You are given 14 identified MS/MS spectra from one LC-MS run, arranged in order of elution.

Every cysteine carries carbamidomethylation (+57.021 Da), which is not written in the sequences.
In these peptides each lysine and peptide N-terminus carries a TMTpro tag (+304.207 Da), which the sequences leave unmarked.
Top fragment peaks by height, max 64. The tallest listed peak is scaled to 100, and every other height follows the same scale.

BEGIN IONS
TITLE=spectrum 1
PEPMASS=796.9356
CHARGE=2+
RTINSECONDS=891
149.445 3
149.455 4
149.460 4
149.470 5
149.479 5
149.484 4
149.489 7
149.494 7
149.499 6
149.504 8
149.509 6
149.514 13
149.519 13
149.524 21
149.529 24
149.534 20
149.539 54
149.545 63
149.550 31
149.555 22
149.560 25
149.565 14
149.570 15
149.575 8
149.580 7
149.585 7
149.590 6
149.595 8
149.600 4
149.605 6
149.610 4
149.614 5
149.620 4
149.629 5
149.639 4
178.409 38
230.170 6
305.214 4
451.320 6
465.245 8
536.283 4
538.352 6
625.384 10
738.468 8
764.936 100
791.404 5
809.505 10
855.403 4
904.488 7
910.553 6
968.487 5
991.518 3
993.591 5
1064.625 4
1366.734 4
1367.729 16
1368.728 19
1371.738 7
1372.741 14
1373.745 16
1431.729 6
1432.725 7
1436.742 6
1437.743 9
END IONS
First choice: CAM(+15.99)TALSSK
Estimated probability: 0.90
Peak labels: 305.214: intact tag, 451.320: y1, 465.245: b1, 536.283: b2, 538.352: y2, 625.384: y3, 738.468: y4, 764.936: parent-CH4SO²⁺, 791.404: b5-CH4SO, 809.505: y5, 855.403: b5, 904.488: b6-CH4SO, 910.553: y6, 968.487: b6, 991.518: b7-CH4SO, 993.591: y7-CH4SO, 1064.625: y8-CH4SO

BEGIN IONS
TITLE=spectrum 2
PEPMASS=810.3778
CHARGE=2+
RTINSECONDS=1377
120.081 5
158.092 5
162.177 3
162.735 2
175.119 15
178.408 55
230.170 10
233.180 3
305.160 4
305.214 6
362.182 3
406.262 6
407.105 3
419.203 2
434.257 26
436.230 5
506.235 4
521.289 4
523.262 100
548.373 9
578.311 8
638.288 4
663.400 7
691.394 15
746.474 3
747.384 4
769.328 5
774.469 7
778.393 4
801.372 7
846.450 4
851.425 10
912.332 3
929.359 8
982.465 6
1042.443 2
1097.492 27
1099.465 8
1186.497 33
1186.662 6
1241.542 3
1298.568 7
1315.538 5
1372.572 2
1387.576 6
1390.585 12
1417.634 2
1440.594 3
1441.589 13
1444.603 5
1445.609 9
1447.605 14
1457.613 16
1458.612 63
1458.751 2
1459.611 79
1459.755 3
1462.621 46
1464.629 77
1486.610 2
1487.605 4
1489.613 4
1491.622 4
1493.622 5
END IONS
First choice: ESGICMDSGGFR
Estimated probability: 0.99
Peak labels: 120.081: immonium F, 158.092: y1-NH3, 175.119: y1, 305.160: y2-NH3, 305.214: intact tag, 362.182: y3-NH3, 406.262: a1, 407.105: int CMD, 419.203: y4-NH3, 434.257: b1, 436.230: y4, 506.235: y5-NH3, 521.289: b2, 523.262: y5, 578.311: b3, 638.288: y6, 663.400: a4, 691.394: b4, 769.328: y7, 801.372: parent-H2O²⁺, 851.425: b5, 912.332: y8-NH3, 929.359: y8, 982.465: b6, 1042.443: y9, 1097.492: b7, 1099.465: y10, 1186.497: y11, 1241.542: b9, 1298.568: b10

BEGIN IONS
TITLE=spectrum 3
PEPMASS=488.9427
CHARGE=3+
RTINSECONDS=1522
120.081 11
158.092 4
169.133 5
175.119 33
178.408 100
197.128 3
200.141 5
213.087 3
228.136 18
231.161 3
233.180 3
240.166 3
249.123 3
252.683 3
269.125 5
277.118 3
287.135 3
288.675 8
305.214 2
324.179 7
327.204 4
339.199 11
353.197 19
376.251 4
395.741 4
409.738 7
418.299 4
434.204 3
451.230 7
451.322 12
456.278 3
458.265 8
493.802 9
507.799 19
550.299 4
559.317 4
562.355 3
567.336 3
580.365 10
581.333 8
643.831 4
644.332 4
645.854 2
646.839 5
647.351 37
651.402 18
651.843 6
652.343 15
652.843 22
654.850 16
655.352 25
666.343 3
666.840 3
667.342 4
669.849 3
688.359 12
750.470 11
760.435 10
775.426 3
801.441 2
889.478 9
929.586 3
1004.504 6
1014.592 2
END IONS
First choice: RDELPVFER
Estimated probability: 0.99
Peak labels: 120.081: immonium F, 158.092: y1-NH3, 175.119: y1, 231.161: b1²⁺, 287.135: y2-NH3, 288.675: b2²⁺, 305.214: intact tag, 324.179: y5²⁺, 353.197: b3²⁺, 409.738: b4²⁺, 434.204: y3-NH3, 451.230: y3, 458.265: b5²⁺, 507.799: b6²⁺, 550.299: y4, 559.317: b2-NH3, 581.333: b7²⁺, 645.854: b8²⁺, 647.351: y5, 688.359: b3-NH3, 760.435: y6, 801.441: b4-NH3, 889.478: y7, 1004.504: y8, 1014.592: b6

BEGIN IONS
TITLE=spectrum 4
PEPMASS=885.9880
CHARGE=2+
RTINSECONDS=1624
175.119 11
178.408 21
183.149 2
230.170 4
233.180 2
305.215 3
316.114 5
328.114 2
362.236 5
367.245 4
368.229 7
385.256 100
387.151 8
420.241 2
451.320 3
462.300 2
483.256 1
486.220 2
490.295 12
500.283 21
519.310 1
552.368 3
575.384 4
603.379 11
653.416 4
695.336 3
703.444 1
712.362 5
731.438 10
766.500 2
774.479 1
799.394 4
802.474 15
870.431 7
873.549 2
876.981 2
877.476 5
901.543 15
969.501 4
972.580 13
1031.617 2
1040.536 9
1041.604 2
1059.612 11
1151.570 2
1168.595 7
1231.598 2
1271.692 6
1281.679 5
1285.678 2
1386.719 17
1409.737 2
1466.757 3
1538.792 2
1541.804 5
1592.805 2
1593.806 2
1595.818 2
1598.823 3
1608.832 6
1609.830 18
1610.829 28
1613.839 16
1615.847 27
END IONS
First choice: GQIQAVASPDDPIR
Estimated probability: 0.99
Peak labels: 175.119: y1, 305.215: intact tag, 328.114: int PDD, 362.236: b1, 367.245: y3-H2O, 368.229: y3-NH3, 385.256: y3, 462.300: a2, 483.256: y4-NH3, 490.295: b2, 500.283: y4, 575.384: a3, 603.379: b3, 695.336: y6-NH3, 703.444: a4, 712.362: y6, 731.438: b4, 774.479: a5, 799.394: y7, 802.474: b5, 870.431: y8, 873.549: a6, 876.981: parent-H2O²⁺, 877.476: parent-NH3²⁺, 901.543: b6, 969.501: y9, 972.580: b7, 1031.617: a8, 1040.536: y10, 1041.604: b8-H2O, 1059.612: b8, 1151.570: y11-NH3, 1168.595: y11, 1271.692: b10, 1281.679: y12, 1386.719: b11, 1409.737: y13, 1466.757: b12-NH3

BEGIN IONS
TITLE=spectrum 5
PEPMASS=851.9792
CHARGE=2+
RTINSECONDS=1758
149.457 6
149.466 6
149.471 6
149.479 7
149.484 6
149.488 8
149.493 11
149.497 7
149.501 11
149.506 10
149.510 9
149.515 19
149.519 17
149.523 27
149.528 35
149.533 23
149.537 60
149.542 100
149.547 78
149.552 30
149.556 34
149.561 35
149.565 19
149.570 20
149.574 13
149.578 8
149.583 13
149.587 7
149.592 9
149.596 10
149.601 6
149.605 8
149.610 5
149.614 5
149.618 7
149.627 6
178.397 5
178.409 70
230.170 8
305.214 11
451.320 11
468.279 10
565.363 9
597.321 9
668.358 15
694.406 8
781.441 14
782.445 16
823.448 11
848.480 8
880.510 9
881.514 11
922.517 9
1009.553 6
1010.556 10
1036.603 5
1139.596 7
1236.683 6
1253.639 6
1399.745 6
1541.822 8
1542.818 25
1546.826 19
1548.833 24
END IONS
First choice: YEAIVEENK
Estimated probability: 0.90
Peak labels: 305.214: intact tag, 451.320: y1, 468.279: b1, 565.363: y2, 597.321: b2, 668.358: b3, 694.406: y3, 781.441: b4, 823.448: y4, 880.510: b5, 922.517: y5, 1009.553: b6

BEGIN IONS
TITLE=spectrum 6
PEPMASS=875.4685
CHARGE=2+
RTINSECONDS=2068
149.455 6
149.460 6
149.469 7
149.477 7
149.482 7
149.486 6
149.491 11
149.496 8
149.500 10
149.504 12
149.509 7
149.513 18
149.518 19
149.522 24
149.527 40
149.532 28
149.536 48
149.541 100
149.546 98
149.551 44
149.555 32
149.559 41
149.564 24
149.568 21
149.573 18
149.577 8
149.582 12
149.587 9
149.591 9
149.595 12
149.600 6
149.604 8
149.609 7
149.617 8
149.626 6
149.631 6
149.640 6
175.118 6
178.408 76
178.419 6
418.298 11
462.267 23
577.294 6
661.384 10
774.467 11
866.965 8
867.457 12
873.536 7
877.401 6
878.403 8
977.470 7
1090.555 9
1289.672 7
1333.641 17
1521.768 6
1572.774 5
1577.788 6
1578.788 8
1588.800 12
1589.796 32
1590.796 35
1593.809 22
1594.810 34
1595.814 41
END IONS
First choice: LNEIVGNEDTVSR
Estimated probability: 0.90
Peak labels: 175.118: y1, 418.298: b1, 462.267: y4, 577.294: y5, 661.384: b3, 774.467: b4, 873.536: b5, 877.401: y8

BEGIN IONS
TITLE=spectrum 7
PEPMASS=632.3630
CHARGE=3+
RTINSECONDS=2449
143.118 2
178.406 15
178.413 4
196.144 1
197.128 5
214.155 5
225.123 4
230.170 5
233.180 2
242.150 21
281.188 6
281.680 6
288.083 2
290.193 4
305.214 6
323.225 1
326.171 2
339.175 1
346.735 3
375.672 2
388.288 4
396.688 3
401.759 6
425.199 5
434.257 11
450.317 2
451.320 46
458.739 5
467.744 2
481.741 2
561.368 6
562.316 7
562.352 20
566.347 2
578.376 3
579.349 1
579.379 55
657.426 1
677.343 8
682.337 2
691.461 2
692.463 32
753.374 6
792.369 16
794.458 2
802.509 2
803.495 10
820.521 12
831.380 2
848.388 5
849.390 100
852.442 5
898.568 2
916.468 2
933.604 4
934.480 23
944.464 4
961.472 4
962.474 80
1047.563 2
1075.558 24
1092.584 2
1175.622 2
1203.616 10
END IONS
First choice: EQDDGILQIQK
Estimated probability: 0.99
Peak labels: 214.155: int LQ-CO, 242.150: int LQ, 281.680: y2-NH3²⁺, 288.083: int DDG, 290.193: y2²⁺, 305.214: intact tag, 346.735: y3²⁺, 434.257: b1, 451.320: y1, 561.368: y2-H2O, 562.316: b2, 562.352: y2-NH3, 579.379: y2, 677.343: b3, 692.463: y3, 792.369: b4, 802.509: y4-H2O, 803.495: y4-NH3, 820.521: y4, 831.380: b5-H2O, 849.390: b5, 933.604: y5, 934.480: a6, 944.464: b6-H2O, 962.474: b6, 1047.563: a7, 1075.558: b7, 1175.622: a8, 1203.616: b8

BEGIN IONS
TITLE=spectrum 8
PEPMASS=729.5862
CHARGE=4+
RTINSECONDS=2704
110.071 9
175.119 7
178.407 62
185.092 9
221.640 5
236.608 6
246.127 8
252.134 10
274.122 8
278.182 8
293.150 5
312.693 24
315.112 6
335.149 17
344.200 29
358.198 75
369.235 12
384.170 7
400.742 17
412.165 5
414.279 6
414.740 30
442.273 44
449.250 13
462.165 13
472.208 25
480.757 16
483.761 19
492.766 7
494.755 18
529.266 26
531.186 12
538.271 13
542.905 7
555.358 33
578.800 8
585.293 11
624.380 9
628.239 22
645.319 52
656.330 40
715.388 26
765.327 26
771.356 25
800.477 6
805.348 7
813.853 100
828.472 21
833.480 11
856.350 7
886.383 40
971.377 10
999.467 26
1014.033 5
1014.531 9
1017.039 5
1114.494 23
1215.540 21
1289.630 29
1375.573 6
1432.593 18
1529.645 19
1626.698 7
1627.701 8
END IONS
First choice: HLCICSVDPPGCTDIDDALHCR
Estimated probability: 0.99
Peak labels: 110.071: immonium H, 175.119: y1, 221.640: b1²⁺, 236.608: y3²⁺, 246.127: int LC-CO, 252.134: int PPG, 274.122: int LC, 278.182: b2²⁺, 293.150: y4²⁺, 315.112: int PGC, 335.149: y2, 358.198: b3²⁺, 412.165: int PPGC, 414.279: a1, 414.740: b4²⁺, 442.273: b1, 462.165: int CSVD, 472.208: y3, 494.755: b5²⁺, 529.266: b6-H2O²⁺, 531.186: int PGCTD, 538.271: b6²⁺, 542.905: y14³⁺, 555.358: b2, 578.800: b7-H2O²⁺, 585.293: y4, 628.239: int PPGCTD, 645.319: b8²⁺, 656.330: y5, 715.388: b3, 765.327: y13²⁺, 771.356: y6, 800.477: a4, 805.348: y14-NH3²⁺, 813.853: y14²⁺, 828.472: b4, 886.383: y7, 999.467: y8, 1114.494: y9, 1215.540: y10, 1289.630: b8, 1375.573: y11, 1432.593: y12, 1529.645: y13, 1626.698: y14, 1627.701: y14 iso1

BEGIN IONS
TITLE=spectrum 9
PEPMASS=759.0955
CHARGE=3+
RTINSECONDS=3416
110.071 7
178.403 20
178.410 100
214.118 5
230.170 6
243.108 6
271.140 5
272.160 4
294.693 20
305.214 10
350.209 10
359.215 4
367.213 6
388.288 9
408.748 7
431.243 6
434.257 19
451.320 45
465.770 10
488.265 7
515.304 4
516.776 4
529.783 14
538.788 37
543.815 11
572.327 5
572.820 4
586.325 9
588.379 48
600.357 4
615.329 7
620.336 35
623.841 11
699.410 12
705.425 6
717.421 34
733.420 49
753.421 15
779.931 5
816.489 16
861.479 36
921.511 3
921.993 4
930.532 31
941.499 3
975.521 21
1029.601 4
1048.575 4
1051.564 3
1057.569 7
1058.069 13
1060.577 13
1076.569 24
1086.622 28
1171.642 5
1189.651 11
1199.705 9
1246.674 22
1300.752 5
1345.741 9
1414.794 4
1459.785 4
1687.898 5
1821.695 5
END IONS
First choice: EWIQNTLGVNVEHK
Estimated probability: 0.99
Peak labels: 110.071: immonium H, 214.118: int VN, 243.108: int QN, 271.140: int GVN, 272.160: int TLG, 294.693: y2²⁺, 305.214: intact tag, 350.209: y3-H2O²⁺, 359.215: y3²⁺, 408.748: y4²⁺, 434.257: b1, 451.320: y1, 465.770: y5²⁺, 515.304: y6²⁺, 543.815: y7²⁺, 588.379: y2, 600.357: y8²⁺, 620.336: b2, 699.410: y3-H2O, 705.425: a3, 717.421: y3, 733.420: b3, 753.421: parent-NH3³⁺, 816.489: y4, 861.479: b4, 921.511: y13²⁺, 930.532: y5, 975.521: b5, 1029.601: y6, 1048.575: a6, 1076.569: b6, 1086.622: y7, 1171.642: b7-H2O, 1189.651: b7, 1199.705: y8, 1246.674: b8, 1300.752: y9, 1345.741: b9, 1414.794: y10, 1459.785: b10, 1687.898: b12

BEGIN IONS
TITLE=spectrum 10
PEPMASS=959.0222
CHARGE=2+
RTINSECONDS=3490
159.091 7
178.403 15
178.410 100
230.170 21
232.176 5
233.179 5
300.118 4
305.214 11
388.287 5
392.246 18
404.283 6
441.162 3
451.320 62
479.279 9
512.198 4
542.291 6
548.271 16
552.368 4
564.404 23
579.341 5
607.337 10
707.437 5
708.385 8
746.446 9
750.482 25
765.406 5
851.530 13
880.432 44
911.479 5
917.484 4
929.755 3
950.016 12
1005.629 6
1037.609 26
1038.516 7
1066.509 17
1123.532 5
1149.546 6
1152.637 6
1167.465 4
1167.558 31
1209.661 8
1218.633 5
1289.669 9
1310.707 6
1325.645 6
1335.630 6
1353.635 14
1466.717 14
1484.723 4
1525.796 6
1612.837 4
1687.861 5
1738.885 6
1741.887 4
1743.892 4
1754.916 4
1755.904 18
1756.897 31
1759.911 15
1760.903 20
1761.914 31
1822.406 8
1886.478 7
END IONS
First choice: SSQTGDWTWLK
Estimated probability: 0.99
Peak labels: 159.091: immonium W, 305.214: intact tag, 392.246: b1, 451.320: y1, 479.279: b2, 564.404: y2, 579.341: a3, 607.337: b3, 708.385: b4, 750.482: y3, 765.406: b5, 851.530: y4, 880.432: b6, 950.016: parent-H2O²⁺, 1037.609: y5, 1038.516: a7, 1066.509: b7, 1149.546: b8-H2O, 1152.637: y6, 1167.558: b8, 1209.661: y7, 1310.707: y8, 1325.645: a9, 1335.630: b9-H2O, 1353.635: b9, 1466.717: b10, 1525.796: y10

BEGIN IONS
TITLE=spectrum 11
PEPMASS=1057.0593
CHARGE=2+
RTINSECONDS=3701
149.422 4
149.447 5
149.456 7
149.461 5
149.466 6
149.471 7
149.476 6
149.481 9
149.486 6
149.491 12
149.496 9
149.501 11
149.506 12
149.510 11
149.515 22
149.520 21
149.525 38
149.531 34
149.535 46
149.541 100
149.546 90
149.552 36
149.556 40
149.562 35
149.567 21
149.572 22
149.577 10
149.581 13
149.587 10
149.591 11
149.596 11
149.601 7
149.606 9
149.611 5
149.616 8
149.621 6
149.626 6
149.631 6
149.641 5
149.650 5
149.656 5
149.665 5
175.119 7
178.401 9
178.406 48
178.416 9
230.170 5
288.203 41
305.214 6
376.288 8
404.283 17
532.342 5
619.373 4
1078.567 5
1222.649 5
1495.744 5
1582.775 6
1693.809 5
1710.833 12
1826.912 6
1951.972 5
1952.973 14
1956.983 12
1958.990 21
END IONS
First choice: VQSGSESVIQEYVDLR
Estimated probability: 0.90
Peak labels: 175.119: y1, 288.203: y2, 305.214: intact tag, 376.288: a1, 404.283: b1, 532.342: b2, 619.373: b3, 1078.567: b8

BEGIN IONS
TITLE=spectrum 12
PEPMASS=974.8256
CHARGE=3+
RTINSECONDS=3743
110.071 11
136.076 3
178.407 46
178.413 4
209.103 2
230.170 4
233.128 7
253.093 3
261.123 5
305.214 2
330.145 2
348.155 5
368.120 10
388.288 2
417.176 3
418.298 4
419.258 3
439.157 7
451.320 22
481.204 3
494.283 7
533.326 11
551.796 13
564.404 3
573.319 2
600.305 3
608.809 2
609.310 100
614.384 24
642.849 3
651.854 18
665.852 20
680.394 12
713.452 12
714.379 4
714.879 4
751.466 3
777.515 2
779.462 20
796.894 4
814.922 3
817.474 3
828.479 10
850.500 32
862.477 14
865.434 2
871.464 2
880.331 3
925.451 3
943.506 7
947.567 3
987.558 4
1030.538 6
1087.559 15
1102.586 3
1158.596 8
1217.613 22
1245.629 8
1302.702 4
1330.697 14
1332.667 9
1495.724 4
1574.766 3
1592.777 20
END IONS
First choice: IDFVAHDDIPYSSAGSDDVYK
Estimated probability: 0.99
Peak labels: 110.071: immonium H, 136.076: immonium Y, 209.103: int AH, 233.128: int PY-CO, 253.093: int HD, 261.123: int PY, 305.214: intact tag, 330.145: int PYS-H2O, 348.155: int PYS, 368.120: int HDD, 418.298: b1, 439.157: int AHDD, 451.320: y1, 481.204: int HDDI, 494.283: b6²⁺, 533.326: b2, 551.796: b7²⁺, 600.305: b8-H2O²⁺, 609.310: b8²⁺, 614.384: y2, 665.852: b9²⁺, 680.394: b3, 713.452: y3, 714.379: b10²⁺, 714.879: b10²⁺ iso1, 751.466: a4, 779.462: b4, 796.894: y12²⁺, 828.479: y4, 850.500: b5, 943.506: y5, 987.558: b6, 1030.538: y6, 1087.559: y7, 1102.586: b7, 1158.596: y8, 1217.613: b8, 1245.629: y9, 1302.702: a9, 1330.697: b9, 1332.667: y10, 1495.724: y11, 1574.766: y12-H2O, 1592.777: y12

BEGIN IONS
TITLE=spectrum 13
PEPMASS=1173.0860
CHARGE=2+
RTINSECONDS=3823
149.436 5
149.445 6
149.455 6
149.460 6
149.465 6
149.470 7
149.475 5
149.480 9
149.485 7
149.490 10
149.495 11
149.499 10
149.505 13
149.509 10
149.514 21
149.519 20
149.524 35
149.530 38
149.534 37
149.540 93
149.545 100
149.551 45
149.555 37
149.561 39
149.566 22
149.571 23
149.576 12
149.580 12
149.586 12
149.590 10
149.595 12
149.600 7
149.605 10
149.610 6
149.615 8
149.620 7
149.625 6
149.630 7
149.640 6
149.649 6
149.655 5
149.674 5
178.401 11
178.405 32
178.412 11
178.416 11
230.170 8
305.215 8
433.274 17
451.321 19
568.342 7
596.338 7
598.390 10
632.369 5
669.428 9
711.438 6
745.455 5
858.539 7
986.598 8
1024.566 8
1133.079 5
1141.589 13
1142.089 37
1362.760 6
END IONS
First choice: QYM(+15.99)EGFNDELEAFK
Estimated probability: 0.90
Peak labels: 305.215: intact tag, 433.274: b1, 451.321: y1, 568.342: a2, 596.338: b2, 598.390: y2, 669.428: y3

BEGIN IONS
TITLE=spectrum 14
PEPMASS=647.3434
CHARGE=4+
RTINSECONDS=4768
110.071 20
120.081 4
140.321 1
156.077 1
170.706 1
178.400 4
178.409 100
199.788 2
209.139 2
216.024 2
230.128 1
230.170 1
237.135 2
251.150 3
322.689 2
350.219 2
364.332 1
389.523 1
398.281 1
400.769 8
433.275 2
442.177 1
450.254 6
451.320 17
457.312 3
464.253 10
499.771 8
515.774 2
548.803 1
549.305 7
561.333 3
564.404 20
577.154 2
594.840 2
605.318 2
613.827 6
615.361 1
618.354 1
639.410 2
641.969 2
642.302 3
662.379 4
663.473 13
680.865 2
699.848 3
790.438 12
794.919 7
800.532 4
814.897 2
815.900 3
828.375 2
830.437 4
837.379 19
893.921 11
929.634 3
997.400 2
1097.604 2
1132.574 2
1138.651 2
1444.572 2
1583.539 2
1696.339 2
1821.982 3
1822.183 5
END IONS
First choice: QQTQHAVEGDCDIHVLK
Estimated probability: 0.99
Peak labels: 110.071: immonium H, 209.139: int HV-CO, 237.135: int HV, 251.150: int IH, 350.219: int IHV, 400.769: y4²⁺, 433.275: b1, 451.320: y1, 457.312: y5²⁺, 464.253: b5²⁺, 499.771: b6²⁺, 549.305: b7²⁺, 561.333: b2, 564.404: y2, 594.840: y7²⁺, 605.318: b8-NH3²⁺, 613.827: b8²⁺, 641.969: b14³⁺, 642.302: b14³⁺ iso1, 662.379: b3, 663.473: y3, 680.865: y9²⁺, 699.848: b10²⁺, 790.438: b4, 794.919: y11²⁺, 800.532: y4, 828.375: b12-H2O²⁺, 830.437: y12²⁺, 837.379: b12²⁺, 893.921: b13²⁺, 1097.604: b7

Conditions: In terms of species, the sample is from Homo sapiens. The protein sample was treated with trypsin for digestion. How were the spectra acquired? On Orbitrap Fusion Lumos, using HCD.